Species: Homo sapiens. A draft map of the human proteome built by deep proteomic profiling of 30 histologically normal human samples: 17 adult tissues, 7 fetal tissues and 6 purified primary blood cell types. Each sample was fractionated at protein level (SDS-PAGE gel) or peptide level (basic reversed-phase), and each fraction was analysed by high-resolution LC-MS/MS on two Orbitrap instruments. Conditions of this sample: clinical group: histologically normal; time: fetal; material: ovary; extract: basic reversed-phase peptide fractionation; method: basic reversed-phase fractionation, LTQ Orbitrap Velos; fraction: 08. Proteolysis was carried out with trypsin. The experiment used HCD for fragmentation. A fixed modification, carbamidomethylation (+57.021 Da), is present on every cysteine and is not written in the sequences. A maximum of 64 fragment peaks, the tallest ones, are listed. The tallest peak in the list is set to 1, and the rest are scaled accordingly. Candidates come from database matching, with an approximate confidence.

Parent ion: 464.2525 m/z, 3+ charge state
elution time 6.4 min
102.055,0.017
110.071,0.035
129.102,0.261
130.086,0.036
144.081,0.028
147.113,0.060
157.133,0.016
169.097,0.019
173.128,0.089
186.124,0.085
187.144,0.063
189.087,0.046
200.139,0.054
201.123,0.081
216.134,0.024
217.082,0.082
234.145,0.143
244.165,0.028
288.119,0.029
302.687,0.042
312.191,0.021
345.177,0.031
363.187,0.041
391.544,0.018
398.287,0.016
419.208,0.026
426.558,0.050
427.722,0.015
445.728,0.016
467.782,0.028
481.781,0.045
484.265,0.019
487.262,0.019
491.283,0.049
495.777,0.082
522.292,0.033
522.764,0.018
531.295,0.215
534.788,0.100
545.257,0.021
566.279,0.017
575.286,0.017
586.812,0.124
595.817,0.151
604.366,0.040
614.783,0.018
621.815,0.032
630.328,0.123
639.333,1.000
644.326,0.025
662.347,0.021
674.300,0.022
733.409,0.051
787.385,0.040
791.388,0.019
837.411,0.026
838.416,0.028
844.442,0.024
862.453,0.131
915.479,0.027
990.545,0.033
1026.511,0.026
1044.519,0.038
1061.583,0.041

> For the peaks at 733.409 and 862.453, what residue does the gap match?
The distance between the peaks is 129.044, which fits the residue mass of glutamate (E), 129.043.

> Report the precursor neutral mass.
Take the m/z, subtract 1.00728, multiply what remains by 3, and you get 1389.736 Da.

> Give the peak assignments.
147.113: y1, 234.145: y2, 363.187: y3, 491.283: y4, 604.366: y5, 302.687: y5^2, 733.409: y6, 862.453: y7, 990.545: y8, 495.777: y8^2, 1061.583: y9, 531.295: y9^2, 595.817: y10^2, 639.333: y11^2, 426.558: y11^3, 201.123: b2, 787.385: b7, 129.102: y1-H2O, 130.086: y1-NH3, 216.134: y2-H2O, 345.177: y3-H2O, 844.442: y7-H2O, 487.262: y8-NH3^2, 522.292: y9-H2O^2, 586.812: y10-H2O^2, 630.328: y11-H2O^2, 173.128: a2, 189.087: int. SE-CO, 200.139: int. AK, 217.082: int. SE, 288.119: int. SEA, 102.055: imm. E

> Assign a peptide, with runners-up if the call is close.
ISEAKEELKESK
Estimated confidence: confident